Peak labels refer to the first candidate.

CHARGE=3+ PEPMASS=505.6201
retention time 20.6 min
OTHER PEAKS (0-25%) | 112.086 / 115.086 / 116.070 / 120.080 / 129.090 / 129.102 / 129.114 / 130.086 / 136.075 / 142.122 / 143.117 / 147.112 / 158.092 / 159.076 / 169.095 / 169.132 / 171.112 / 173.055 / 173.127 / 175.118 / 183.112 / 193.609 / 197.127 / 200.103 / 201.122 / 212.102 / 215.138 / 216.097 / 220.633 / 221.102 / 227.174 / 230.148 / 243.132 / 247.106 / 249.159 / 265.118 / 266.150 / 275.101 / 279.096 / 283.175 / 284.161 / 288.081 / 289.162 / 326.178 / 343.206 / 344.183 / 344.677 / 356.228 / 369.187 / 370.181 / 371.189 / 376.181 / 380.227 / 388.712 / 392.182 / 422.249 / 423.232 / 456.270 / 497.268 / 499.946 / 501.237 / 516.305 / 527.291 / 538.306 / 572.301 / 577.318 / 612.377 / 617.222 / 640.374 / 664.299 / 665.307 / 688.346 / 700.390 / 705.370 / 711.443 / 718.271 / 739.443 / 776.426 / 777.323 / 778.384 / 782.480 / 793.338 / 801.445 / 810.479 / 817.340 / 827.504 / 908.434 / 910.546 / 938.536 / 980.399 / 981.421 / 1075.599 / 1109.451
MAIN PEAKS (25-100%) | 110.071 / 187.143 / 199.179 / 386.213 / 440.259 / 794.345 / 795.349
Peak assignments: y1 = 175.118; y3 = 343.206; y4 = 440.259; y4^2 = 220.633; y5 = 577.318; y5^2 = 289.162; y6 = 705.370; y7^2 = 388.712; b5 = 527.291; b6 = 640.374; b7 = 739.443; b8 = 810.479; b9 = 938.536; b10 = 1075.599; b10^2 = 538.306; y1-NH3 = 158.092; y3-NH3 = 326.178; y4-H2O = 422.249; y4-NH3 = 423.232; y6-NH3 = 688.346; y6-NH3^2 = 344.677; a6 = 612.377; a7 = 711.443; a8 = 782.480; a9 = 910.546; p-NH3^3 = 499.946; internal PPA = 266.150; internal EAGL = 371.189; imm(H) = 110.071; imm(R-NH3) = 112.086; imm(R) = 129.114
Candidate sequences:
1. LREAGLVAQHPPAR | secure, 99%
Modifications: none; Calculated mass: 1513.8477 Da; Mass error: -6.1 ppm; Matched intensity: 35%; Bonds covered: 8 of 13; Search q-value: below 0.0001; Residues the ladder does not order: L1-G5, P12-A13
Likely also present: TIEYDPNR/2 at m/z 504.24, with b2 = 215.138; y3 = 386.213; y4 = 501.237; y5 = 664.299; y6 = 793.338

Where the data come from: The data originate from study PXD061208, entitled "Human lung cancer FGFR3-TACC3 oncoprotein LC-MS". Sample origin: Homo sapiens. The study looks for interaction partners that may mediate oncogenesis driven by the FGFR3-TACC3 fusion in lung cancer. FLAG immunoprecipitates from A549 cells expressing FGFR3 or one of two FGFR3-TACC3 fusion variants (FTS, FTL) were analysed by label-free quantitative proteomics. Enzyme used for proteolysis: trypsin. Precursors were fragmented using HCD; instrument: Orbitrap Exploris 480.